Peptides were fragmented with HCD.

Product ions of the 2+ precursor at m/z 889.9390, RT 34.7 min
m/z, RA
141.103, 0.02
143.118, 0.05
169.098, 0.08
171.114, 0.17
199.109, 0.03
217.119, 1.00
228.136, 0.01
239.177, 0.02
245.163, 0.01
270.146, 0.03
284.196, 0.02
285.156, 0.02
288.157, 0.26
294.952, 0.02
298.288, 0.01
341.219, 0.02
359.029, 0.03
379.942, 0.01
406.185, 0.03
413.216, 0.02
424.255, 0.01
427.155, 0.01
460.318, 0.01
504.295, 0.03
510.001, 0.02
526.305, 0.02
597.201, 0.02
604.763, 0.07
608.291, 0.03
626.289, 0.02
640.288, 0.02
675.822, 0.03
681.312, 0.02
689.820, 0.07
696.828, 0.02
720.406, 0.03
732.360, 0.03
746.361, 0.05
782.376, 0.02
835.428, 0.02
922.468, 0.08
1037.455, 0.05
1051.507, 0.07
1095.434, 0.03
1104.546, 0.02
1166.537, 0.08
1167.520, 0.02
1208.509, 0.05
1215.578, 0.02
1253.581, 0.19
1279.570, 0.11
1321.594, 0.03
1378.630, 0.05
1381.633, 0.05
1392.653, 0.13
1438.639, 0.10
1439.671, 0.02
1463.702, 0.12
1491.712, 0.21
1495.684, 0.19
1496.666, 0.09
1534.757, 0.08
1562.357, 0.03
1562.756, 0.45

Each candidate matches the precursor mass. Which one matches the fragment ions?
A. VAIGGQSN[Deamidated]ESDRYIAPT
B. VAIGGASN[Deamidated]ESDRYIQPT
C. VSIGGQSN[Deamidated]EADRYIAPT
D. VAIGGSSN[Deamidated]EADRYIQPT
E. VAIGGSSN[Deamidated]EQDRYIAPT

Option A, VAIGGQSN[Deamidated]ESDRYIAPT.

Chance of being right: 0.99
Ion assignments: internal AP-CO 141.103, a2 143.118, internal AP 169.098, b2 171.114, y2-H2O 199.109, y2 217.119, internal IGG 228.136, y3-H2O 270.146, b3 284.196, y3 288.157, b4 341.219, internal RYIA 504.295, b6 526.305, b12++ 608.291, b13-NH3++ 681.312, b13++ 689.820, y6 720.406, b14++ 746.361, y7 835.428, y8 922.468, y9 1051.507, y10 1166.537, b12 1215.578, y11 1253.581, b13 1378.630, y12 1381.633, y13 1438.639, b14 1491.712, y14 1495.684, a15 1534.757, b15 1562.756